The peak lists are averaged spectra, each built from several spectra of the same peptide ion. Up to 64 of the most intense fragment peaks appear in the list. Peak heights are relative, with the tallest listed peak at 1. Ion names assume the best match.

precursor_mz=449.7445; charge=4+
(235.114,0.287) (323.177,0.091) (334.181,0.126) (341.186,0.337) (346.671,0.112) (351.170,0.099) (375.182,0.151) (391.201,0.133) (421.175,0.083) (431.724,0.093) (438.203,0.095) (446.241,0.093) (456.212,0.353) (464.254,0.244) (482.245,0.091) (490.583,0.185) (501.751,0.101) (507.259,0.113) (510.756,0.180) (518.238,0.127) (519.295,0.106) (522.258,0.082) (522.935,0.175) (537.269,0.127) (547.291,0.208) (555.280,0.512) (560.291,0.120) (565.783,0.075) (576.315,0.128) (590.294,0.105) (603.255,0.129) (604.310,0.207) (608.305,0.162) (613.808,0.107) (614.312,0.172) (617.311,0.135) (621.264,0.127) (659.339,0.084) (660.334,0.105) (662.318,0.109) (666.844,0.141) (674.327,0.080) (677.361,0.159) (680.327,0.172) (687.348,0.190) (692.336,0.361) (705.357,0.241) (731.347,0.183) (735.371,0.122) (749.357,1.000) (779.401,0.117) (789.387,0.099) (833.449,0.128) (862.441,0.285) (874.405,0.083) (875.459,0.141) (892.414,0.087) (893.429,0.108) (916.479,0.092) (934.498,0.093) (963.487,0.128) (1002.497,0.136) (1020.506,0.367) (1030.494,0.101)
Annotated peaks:
341.186  y3 +HGK
456.212  y4 +D
555.280  y5 +V
692.336  y6 +H
346.671  y6^2+
749.357  y7 +G
375.182  y7^2+
862.441  y8 +L
431.724  y8^2+
963.487  y9 +T
482.245  y9^2+
1020.506  y10 +G
510.756  y10^2+
560.291  y11^2+ +V
617.311  y12^2+ +N
666.844  y13^2+ +V
735.371  y14^2+ +H
490.583  y14^3+
522.935  y15^3+ +P
464.254  b4
677.361  b6 +VN
833.449  b8 +VG
934.498  b9 +T
323.177  y3-H2O
438.203  y4-H2O
537.269  y5-H2O
674.327  y6-H2O
731.347  y7-H2O
1002.497  y10-H2O
501.751  y10-H2O^2+
608.305  y12-H2O^2+
446.241  b4-H2O
660.334  b6-NH3
916.479  b9-H2O
235.114  internal-PH
334.181  internal-PHV
351.170  internal-HVN
547.291  internal-PHVNV
604.310  internal-PHVNVG
Call: TKPHVNVGTLGHVDHGK
Confidence: 0.99
Molecular formula: C78H126N26O23
Matched intensity: 72%

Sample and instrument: Biological source: Zea mays. Acquired with CID fragmentation.